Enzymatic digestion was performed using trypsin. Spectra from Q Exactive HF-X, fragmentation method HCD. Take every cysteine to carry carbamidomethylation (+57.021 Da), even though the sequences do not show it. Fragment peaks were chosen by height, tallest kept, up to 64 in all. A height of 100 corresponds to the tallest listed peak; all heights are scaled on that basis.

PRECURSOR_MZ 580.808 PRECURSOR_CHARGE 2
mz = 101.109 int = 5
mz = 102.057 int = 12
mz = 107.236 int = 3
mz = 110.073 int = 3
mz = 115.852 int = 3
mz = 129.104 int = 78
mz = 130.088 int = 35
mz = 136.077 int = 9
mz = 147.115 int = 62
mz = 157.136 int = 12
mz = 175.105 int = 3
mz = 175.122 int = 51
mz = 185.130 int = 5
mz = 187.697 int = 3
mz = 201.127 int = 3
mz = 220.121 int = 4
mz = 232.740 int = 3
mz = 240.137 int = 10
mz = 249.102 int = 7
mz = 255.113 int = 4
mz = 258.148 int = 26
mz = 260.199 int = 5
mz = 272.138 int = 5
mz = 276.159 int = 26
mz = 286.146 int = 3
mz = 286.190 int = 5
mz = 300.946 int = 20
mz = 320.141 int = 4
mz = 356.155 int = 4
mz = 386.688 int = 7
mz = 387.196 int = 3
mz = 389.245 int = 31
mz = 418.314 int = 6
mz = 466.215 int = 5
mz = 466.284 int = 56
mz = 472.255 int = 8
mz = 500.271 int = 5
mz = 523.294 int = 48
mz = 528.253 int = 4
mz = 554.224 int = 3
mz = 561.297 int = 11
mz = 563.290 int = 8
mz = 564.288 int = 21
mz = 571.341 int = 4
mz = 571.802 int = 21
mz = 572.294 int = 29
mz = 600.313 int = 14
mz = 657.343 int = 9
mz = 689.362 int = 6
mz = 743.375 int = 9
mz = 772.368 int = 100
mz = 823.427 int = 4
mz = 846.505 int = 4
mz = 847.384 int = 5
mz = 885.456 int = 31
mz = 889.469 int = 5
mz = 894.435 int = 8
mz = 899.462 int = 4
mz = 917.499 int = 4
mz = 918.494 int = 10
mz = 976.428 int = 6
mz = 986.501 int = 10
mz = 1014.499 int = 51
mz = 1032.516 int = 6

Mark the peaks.
y1 = 147.115 | y2 = 276.159 | y3 = 389.245 | y5 = 561.297 | y6 = 689.362 | y8 = 889.469 | y9^2+ = 523.294 | b2 = 272.138 | b4 = 472.255 | b5 = 600.313 | b6 = 657.343 | b7 = 772.368 | b7^2+ = 386.688 | b8 = 885.456 | b9 = 1014.499 | y1-H2O = 129.104 | y1-NH3 = 130.088 | y2-H2O = 258.148 | b2-NH3 = 255.113 | b3-NH3 = 356.155 | a9 = 986.501 | prec-H2O^2+ = 571.802 | prec-NH3^2+ = 572.294 | internal TV = 201.127 | internal GDI = 286.146 | Imm-K = 101.109 | Imm-E = 102.057

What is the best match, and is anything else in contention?
DRTVQGDIEK (confidence 99%)

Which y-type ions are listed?
y1, y2, y3, y5, y6, y8 and y9.

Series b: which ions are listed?
b2, b4, b5, b6, b7, b8 and b9.